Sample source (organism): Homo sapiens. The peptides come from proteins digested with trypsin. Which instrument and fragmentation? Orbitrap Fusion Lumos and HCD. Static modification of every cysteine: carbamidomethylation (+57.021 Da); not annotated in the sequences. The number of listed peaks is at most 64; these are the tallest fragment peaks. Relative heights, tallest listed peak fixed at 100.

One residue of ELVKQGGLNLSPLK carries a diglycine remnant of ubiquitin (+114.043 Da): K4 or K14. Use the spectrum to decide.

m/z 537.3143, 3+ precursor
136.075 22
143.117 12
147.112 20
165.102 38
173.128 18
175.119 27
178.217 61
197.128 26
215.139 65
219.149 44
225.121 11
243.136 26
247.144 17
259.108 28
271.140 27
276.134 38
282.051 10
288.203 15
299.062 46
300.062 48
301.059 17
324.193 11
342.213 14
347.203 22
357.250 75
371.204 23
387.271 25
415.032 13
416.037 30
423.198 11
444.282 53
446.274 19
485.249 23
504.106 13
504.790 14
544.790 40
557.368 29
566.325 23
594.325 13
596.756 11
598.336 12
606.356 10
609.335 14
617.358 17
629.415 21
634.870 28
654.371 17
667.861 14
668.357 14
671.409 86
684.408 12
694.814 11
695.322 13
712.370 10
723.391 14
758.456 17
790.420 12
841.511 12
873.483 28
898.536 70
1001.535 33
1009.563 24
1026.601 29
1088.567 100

y3 at 357.250, y4 at 444.282 and y10 at 1026.601 can be explained by K4 but not by K14. The position is K4, as in ELVK[+114.0429]QGGLNLSPLK.

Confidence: 0.99
Fragment annotation: 147.112 (y1); 357.250 (y3); 444.282 (y4); 557.368 (y5); 671.409 (y6); 841.511 (y8); 898.536 (y9); 1026.601 (y10); 634.870 (y11++); 684.408 (y12++); 243.136 (b2); 654.371 (y6-NH3); 1009.563 (y10-NH3); 504.790 (y10-H2O++); 225.121 (b2-H2O); 324.193 (b3-H2O); 566.325 (b4-H2O); 215.139 (a2); 485.249 (K[+114.0429]QGG internal)